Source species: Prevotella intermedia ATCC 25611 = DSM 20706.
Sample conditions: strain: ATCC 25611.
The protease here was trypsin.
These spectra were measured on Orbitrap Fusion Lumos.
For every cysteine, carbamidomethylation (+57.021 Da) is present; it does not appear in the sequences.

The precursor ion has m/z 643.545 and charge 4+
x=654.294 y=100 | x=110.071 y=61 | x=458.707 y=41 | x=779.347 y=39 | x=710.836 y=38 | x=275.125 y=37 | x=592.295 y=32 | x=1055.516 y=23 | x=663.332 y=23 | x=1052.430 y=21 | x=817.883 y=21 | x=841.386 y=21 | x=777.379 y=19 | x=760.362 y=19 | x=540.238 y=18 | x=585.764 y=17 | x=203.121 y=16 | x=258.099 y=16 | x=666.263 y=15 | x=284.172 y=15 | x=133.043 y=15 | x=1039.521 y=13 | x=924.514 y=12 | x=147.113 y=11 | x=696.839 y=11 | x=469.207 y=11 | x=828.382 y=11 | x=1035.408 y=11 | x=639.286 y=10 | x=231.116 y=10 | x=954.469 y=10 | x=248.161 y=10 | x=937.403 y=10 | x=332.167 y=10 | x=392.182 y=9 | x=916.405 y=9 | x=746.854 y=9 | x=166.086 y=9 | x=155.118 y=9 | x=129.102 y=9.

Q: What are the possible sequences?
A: HHFDEIHYLDIVDCNAGNHHK (confidence 0.99)

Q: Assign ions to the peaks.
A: imm. H (110.071) | y1-H2O (129.102) | imm. C(cam) (133.043) | y1 (147.113) | b2 (275.125) | y2 (284.172) | y6 2+ (332.167) | int(YLD) (392.182) | b7 2+ (458.707) | y8 2+ (469.207) | b8 2+ (540.238) | y5 (592.295) | precursor-NH3 4+ (639.286) | b10 2+ (654.294) | y6 (663.332) | b5 (666.263) | b11 2+ (710.836) | y13 2+ (746.854) | b12 2+ (760.362) | y7 (777.379) | b6 (779.347) | b13 2+ (817.883) | y14 2+ (828.382) | b7 (916.405) | y8 (937.403) | y9-NH3 (1035.408) | y9 (1052.430)

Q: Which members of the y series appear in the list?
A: y1, y2, y5, y6, y7, y8, y9, y13 and y14.

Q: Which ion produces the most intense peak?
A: That's b10 2+ at m/z 654.294, in other words the first 10 residues (HHFDEIHYLD), charge 2+.